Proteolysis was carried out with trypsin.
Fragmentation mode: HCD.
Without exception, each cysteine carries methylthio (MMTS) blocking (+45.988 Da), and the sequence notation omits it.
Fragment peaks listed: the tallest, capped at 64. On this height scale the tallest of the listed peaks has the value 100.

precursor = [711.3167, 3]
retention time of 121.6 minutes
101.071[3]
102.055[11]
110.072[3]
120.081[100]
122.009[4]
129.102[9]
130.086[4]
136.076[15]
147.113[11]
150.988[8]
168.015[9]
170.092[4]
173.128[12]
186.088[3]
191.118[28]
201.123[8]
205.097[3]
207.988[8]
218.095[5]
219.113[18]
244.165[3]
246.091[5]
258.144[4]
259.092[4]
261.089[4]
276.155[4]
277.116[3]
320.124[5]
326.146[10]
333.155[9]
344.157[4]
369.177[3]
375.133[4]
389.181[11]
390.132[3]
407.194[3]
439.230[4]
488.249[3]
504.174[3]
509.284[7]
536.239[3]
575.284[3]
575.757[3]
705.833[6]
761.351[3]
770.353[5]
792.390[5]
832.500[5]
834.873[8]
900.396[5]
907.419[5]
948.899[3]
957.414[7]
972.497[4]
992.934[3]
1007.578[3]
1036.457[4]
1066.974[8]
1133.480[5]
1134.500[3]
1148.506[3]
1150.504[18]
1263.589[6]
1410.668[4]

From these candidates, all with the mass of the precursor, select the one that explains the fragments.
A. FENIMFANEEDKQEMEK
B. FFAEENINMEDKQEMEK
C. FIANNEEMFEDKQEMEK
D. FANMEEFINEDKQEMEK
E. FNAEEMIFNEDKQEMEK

Select D (FANMEEFINEDKQEMEK).

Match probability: 99%
Ion assignments: 101.07 (Imm-Q), 102.06 (Imm-E), 120.08 (Imm-F), 129.10 (y1-H2O), 130.09 (y1-NH3), 147.11 (y1), 186.09 (int. AN), 191.12 (a2), 218.10 (int. NM-CO), 219.11 (b2), 246.09 (int. NM), 258.14 (y2-H2O), 259.09 (int. EE), 261.09 (int. ME), 276.16 (y2), 277.12 (int. EF), 333.16 (b3), 375.13 (int. NME), 389.18 (y3-H2O), 390.13 (int. MEE), 407.19 (y3), 504.17 (int. NMEE), 536.24 (y4), 575.76 (y9^2), 705.83 (y11^2), 761.35 (y12-H2O^2), 770.35 (y12^2), 792.39 (y6), 834.87 (y13^2), 900.40 (y14^2), 907.42 (y7), 948.90 (y15-NH3^2), 957.41 (y15^2), 992.93 (y16^2), 1036.46 (y8), 1133.48 (y9-NH3), 1150.50 (y9), 1263.59 (y10), 1410.67 (y11)